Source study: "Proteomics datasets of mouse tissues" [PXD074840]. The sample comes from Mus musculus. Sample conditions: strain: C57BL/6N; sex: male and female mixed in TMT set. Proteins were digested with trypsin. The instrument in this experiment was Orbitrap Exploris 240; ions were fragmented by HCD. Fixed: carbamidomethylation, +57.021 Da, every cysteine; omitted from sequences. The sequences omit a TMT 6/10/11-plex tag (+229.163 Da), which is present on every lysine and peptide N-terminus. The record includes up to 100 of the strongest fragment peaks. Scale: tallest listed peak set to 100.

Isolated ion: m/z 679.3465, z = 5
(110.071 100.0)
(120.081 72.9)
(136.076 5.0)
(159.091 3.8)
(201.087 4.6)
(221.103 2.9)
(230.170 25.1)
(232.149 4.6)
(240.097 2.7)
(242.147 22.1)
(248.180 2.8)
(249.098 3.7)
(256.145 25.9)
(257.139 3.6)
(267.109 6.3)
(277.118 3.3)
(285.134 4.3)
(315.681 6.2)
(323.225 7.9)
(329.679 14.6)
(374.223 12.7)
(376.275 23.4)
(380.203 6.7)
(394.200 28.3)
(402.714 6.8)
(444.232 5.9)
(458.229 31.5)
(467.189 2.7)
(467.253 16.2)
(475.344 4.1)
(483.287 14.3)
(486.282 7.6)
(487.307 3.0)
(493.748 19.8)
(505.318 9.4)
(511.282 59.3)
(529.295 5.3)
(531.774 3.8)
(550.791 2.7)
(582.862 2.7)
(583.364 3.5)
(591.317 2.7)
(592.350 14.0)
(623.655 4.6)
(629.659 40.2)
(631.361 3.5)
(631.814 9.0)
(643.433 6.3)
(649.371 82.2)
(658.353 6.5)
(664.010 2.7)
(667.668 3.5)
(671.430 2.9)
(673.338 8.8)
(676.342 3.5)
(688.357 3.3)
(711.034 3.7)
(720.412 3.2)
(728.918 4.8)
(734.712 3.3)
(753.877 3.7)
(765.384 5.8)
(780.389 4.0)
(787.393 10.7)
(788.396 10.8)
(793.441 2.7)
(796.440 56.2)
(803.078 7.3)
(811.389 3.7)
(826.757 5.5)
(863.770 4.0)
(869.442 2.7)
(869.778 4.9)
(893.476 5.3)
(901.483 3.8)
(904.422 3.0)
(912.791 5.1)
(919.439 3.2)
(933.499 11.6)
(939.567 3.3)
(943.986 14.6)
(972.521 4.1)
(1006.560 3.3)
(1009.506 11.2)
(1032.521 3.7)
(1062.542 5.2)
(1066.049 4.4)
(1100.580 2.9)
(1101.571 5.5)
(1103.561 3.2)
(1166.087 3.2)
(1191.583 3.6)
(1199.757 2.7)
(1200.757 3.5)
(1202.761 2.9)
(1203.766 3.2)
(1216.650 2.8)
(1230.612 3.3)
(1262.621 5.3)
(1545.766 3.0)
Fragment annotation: y1 376.275, y2 505.318, y3 592.350, y4 649.371, y5 796.440, y6 933.499, y6++ 467.253, y7 1062.542, y7++ 531.774, y8 1191.583, y9 1262.621, y9++ 631.814, y10++ 688.357, y11++ 753.877, y12++ 811.389, y14++ 904.422, y16+++ 765.384, y17+++ 803.078, y18+++ 826.757, y19+++ 869.442, b2 374.223, b3 511.282, b3++ 256.145, b4 658.353, b4++ 329.679, b5 787.393, b5++ 394.200, b6++ 458.229, b7++ 493.748, b9++ 728.918, b9+++ 486.282, b10++ 793.441, b10+++ 529.295, b12+++ 591.317, b13++ 943.986, b13+++ 629.659, b14++ 1009.506, b14+++ 673.338, b15++ 1066.049, b15+++ 711.034, b16++ 1101.571, b16+++ 734.712, b17++ 1166.087, b18++ 1230.612, y2-H2O 487.307, y4-H2O 631.361, b9-NH3++ 720.412, a3 483.287, internal-AE 201.087, internal-EH-H2O 249.098, internal-HF-CO 257.139, internal-EH 267.109, internal-FE 277.118, internal-HF 285.134, internal-AEEH 467.189, internal-AIKE 671.430, imm. H 110.071, imm. F 120.081, whole tag 230.170, b5 M+1 788.396, y19+++ M+1 869.778
Candidate peptides:
* SGHFEQAIKEGEDMIAEEHFGSEK [99%]
Modified residues: only the fixed ones
Error: -0.1 ppm
Share of listed intensity explained: 83%
Backbone bonds with an ion: 21 of 23
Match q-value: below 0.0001
Protein: Spectrin beta chain, non-erythrocytic 1 (Sptbn1, Q62261)
Protein positions: 691-714
Observed mass: 3391.696 Da
Order not shown by the fragments: S1-G2, G11-E12